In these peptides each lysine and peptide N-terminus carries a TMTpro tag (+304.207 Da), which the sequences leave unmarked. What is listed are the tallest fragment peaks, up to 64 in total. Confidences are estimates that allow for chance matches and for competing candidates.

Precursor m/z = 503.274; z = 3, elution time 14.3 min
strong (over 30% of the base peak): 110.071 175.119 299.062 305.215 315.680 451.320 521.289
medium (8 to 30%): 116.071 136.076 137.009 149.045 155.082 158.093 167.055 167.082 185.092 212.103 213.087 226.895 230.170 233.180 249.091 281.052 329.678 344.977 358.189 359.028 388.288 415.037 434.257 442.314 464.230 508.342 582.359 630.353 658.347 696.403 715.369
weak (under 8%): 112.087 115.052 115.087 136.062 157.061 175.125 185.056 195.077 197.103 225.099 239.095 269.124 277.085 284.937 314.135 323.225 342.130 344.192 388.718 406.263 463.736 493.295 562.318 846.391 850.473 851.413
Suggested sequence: ESHGPNMK - 0.99
Formula: C52[13C]14H108N14[15N]4O19S
Matched intensity: 39%
Bond coverage: 7 of 7
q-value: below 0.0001
Organism: Homo sapiens
Residues the ladder does not order: none
Ion assignments: immonium H = 110.07, y1 = 451.32, tag ion = 305.22, b2 = 521.29, b1 = 434.26, y2 = 582.36, b3 2+ = 329.68, b4 2+ = 358.19, a3 = 630.35, b3 = 658.35, y3 = 696.40, b4 = 715.37, b6 2+ = 463.74, y5 = 850.47, y4-NH3 2+ = 388.72, a1 = 406.26, a2 = 493.30, internal GPN = 269.12

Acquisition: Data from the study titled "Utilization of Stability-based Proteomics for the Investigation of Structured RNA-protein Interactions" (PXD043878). Species of origin: Homo sapiens. The enzyme used for digestion was trypsin. Spectra from Orbitrap Exploris 480, fragmentation method HCD.